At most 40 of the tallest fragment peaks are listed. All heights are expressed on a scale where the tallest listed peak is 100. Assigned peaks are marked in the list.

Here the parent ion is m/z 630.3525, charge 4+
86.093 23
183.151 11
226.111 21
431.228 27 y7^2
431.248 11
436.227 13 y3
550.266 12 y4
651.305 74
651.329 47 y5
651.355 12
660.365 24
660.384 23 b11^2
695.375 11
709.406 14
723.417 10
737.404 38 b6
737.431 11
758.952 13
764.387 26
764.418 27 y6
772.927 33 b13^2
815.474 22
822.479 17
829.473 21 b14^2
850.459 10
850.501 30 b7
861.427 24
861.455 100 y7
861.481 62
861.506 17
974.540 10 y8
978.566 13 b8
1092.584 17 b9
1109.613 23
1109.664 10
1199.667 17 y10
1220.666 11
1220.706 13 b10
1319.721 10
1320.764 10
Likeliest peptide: [Gln->pyro-Glu]-QRLLGWIQNKVPQLPITNFNR [99%]
Mass error: -6.3 ppm
Cleavages seen: 12 of 20
Protein: Filamin-C (FLNC, Q14315)
Protein positions: 163-183
Precursor neutral mass: 2517.381 Da
Order taken from the database: Q1-W6, P12-Q13, F19-R21

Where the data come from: The biological source of the sample is Homo sapiens. Proteolysis was carried out with trypsin. Measured on TripleTOF 5600.